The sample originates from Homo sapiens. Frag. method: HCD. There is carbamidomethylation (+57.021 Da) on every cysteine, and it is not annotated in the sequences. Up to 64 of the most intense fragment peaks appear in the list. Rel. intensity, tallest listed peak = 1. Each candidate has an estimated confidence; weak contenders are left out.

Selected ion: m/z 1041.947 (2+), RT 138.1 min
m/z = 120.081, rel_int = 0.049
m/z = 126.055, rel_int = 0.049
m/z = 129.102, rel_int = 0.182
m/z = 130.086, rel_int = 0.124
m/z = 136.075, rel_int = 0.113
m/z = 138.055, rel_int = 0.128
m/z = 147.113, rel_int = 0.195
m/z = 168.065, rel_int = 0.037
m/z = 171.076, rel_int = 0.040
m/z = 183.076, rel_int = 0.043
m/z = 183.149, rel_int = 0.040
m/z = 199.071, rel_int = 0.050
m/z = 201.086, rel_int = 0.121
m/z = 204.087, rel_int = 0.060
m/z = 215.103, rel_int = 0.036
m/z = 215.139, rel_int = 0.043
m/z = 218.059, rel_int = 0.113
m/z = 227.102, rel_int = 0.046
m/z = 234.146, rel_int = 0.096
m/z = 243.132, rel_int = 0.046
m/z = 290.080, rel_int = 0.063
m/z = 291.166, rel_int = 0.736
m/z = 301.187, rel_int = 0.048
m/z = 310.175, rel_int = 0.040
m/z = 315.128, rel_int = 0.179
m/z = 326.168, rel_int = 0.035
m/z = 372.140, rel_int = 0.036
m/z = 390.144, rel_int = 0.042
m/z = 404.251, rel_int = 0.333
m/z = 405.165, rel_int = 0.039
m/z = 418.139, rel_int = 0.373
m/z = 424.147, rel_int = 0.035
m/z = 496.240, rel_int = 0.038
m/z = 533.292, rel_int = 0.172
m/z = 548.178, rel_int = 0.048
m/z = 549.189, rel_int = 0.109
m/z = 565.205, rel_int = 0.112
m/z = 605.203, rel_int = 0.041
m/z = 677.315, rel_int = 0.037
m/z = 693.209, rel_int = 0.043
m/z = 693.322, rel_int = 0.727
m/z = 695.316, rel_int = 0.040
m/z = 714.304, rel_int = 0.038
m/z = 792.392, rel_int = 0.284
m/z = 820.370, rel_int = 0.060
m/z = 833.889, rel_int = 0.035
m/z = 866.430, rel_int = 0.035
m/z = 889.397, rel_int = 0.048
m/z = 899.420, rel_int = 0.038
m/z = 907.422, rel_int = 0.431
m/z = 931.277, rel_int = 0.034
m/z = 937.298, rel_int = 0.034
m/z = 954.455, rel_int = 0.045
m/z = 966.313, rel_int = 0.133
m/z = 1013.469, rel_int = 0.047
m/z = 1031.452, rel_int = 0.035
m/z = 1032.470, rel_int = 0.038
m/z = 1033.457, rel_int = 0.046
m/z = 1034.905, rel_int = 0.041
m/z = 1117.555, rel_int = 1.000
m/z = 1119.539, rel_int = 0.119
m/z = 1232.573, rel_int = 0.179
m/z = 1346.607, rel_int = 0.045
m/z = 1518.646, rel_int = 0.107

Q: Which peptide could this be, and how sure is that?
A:
1) [Acetyl]-TNCFGDNDPIDVCEIGSK 0.99

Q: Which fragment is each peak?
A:
120.081 immonium F
129.102 y1-H2O
130.086 y1-NH3
147.113 y1
215.103 int DV
215.139 int EI-CO
234.146 y2
243.132 int EI
290.080 int CE
291.166 y3
326.168 int DPI
390.144 a3
404.251 y4
418.139 b3
533.292 y5
548.178 b4-NH3
565.205 b4
605.203 b5-NH3
693.322 y6
792.392 y7
889.397 y8-H2O
907.422 y8
966.313 b8
1117.555 y10
1232.573 y11
1346.607 y12
1518.646 y14

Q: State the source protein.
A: Inorganic pyrophosphatase 2, mitochondrial (PPA2, Q9H2U2), residues 159 to 176.

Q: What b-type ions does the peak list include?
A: b3, b4 and b8.

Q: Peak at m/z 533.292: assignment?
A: The peak at m/z 533.292 comes from y5, that is, the last 5 residues (EIGSK), charge 1+.

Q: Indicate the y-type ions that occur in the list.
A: y1, y2, y3, y4, y5, y6, y7, y8, y10, y11, y12 and y14.